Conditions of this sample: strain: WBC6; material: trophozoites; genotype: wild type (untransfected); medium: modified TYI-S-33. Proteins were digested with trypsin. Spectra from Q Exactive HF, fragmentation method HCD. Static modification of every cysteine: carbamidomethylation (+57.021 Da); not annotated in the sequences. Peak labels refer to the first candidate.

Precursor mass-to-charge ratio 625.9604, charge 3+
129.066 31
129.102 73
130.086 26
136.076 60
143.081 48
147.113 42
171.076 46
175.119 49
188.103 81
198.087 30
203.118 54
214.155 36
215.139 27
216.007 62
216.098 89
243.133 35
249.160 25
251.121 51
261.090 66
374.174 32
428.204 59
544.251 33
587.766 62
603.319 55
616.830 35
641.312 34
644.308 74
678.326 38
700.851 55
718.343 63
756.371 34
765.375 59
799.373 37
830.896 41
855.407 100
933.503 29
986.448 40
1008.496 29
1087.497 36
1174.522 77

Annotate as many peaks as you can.
mz,ion
175.119,y1 +R
603.319,y5
718.343,y6 +D
855.407,y7 +H
428.204,y7++
986.448,y8 +M
1087.497,y9 +T
544.251,y9++
1174.522,y10 +S
587.766,y10++
644.308,y11++ +L
700.851,y12++ +L
765.375,y13++ +E
830.896,y14++ +M
216.098,b2 +NT
756.371,y13-H2O++
198.087,b2-H2O
188.103,a2
215.139,internal EL-CO
243.133,internal EL
261.090,internal ME
374.174,internal MEL

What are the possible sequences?
NTMELLSTMHDSNQVR 99%

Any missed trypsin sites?
No missed cleavages.

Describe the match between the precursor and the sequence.
Theoretical m/z 625.9611; mass error -1.1 ppm.

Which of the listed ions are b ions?
b2.